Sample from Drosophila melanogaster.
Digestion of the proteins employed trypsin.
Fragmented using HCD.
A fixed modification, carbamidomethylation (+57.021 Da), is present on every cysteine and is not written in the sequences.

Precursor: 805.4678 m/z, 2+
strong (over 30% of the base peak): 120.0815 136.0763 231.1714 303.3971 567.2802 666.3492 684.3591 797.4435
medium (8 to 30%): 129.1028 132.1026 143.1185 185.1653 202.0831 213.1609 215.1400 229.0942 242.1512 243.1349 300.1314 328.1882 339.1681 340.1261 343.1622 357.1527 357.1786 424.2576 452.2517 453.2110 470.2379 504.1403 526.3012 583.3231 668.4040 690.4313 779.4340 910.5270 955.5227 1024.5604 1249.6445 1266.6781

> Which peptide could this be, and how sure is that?
- ELGGIDVLINNAGIVL (prob. 0.99)

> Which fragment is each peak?
y1 (132.1026) | y2 (231.1714) | b2 (243.1349) | b4 (357.1786) | b7 (684.3591) | b8 (797.4435) | b9 (910.5270) | b13 (1266.6781) | y2-H2O (213.1609) | b4-H2O (339.1681) | b5-H2O (452.2517) | b6-H2O (567.2802) | b7-H2O (666.3492) | b8-H2O (779.4340) | b13-NH3 (1249.6445) | a2 (215.1400) | internal NN (229.0942) | internal AGI (242.1512) | internal NNA (300.1314) | internal IDV (328.1882) | internal GGID (343.1622) | internal NNAG (357.1527)

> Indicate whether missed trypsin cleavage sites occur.
None present.

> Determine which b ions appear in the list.
b2, b4, b7, b8, b9 and b13.

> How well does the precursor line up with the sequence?
Against the calculated m/z of 805.4616, the error is +7.7 ppm.

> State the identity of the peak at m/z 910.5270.
The ion at m/z 910.5270 is b9, corresponding to the first 9 residues (ELGGIDVLI), charge 1+.